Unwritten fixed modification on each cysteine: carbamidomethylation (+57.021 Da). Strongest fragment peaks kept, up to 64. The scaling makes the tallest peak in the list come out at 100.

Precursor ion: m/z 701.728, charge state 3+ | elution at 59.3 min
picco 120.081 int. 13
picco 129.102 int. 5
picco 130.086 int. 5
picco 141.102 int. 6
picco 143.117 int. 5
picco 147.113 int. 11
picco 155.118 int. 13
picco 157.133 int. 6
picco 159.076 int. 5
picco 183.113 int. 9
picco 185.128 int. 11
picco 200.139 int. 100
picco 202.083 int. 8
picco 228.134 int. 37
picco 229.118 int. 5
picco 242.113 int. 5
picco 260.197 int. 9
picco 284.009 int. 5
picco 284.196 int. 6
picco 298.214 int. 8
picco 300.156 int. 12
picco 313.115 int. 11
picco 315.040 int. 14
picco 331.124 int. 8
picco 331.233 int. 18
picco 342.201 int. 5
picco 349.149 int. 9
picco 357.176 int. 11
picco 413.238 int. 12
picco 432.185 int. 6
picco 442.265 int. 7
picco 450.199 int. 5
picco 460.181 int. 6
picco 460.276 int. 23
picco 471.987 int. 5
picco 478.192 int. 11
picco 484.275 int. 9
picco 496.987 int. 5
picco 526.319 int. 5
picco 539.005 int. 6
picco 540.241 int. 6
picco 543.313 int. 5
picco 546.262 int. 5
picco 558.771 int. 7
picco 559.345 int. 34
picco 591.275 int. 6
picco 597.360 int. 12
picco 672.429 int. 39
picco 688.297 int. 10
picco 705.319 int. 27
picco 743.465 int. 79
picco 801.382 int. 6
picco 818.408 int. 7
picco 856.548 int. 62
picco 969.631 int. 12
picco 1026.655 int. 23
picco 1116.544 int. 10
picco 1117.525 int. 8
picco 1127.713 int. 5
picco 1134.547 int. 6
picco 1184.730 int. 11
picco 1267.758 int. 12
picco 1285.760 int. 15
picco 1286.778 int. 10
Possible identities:
  NIESNFITGTGILALVEALK 0.99
Modifications: none
Elemental formula: C95H159N23O30
Theoretical neutral mass: 2102.1623 Da
Intensity explained: 79%
Species: Homo sapiens
Residues the ladder does not order: N1-I2, S4-F6, G9-T10
Peak labels:
147.113	y1+
260.197	y2+
331.233	y3+
460.276	y4+
559.345	y5+
672.429	y6+
743.465	y7+
856.548	y8+
969.631	y9+
1026.655	y10+
1184.730	y12+
228.134	b2+
357.176	b3+
705.319	b6+
818.408	b7+
1134.547	b11+
129.102	y1-H2O+
130.086	y1-NH3+
442.265	y4-H2O+
1267.758	y13-H2O+
540.241	b5-H2O+
688.297	b6-NH3+
801.382	b7-NH3+
1117.525	b11-NH3+
200.139	a2+
157.133	internal-LA-CO
159.076	internal-TG
185.128	internal-LA
202.083	internal-SN
229.118	internal-VE
284.196	internal-GIL
298.214	internal-ILA
300.156	internal-VEA
313.115	internal-ESN-H2O
331.124	internal-ESN
342.201	internal-LVE
349.149	internal-SNF
413.238	internal-ALVE
478.192	internal-ESNF
120.081	immonium F

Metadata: Sample organism: Homo sapiens. MS2 fragmentation method: HCD.